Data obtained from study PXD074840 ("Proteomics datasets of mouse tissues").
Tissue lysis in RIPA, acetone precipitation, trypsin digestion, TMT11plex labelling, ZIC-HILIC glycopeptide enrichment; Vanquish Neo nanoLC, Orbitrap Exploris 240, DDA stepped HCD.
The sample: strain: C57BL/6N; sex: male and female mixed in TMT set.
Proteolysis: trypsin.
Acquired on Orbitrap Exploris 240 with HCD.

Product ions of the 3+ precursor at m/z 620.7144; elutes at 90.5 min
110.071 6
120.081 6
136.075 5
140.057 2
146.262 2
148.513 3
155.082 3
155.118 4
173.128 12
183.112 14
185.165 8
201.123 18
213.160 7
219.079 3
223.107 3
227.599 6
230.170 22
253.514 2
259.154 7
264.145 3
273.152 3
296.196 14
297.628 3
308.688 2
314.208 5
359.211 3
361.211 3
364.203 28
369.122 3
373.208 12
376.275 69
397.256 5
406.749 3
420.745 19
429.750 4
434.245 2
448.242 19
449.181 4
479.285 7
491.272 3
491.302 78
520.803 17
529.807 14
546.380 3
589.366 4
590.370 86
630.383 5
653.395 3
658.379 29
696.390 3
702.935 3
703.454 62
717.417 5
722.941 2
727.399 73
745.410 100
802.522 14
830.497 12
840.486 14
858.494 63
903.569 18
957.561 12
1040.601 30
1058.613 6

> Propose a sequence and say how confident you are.
[TMT6plex]-MSPLSIVTVLVDK[TMT6plex] (confident, 99%)

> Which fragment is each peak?
173.13 (internal LS-CO), 183.11 (internal LS-H2O), 185.17 (internal IV-CO), 201.12 (internal LS), 213.16 (internal IV), 230.17 (cleaved tag), 296.20 (internal LSI-H2O), 314.21 (internal LSI), 361.21 (b1), 376.28 (y1), 448.24 (b2), 491.30 (y2), 590.37 (y3), 630.38 (a4), 658.38 (b4), 703.45 (y4), 717.42 (a5), 727.40 (b5-H2O), 745.41 (b5), 802.52 (y5), 830.50 (a6), 840.49 (b6-H2O), 858.49 (b6), 903.57 (y6), 957.56 (b7), 1040.60 (b8-H2O), 1058.61 (b8)

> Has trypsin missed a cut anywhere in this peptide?
Missed sites: 0.

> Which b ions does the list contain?
b1, b2, b4, b5, b6, b7 and b8.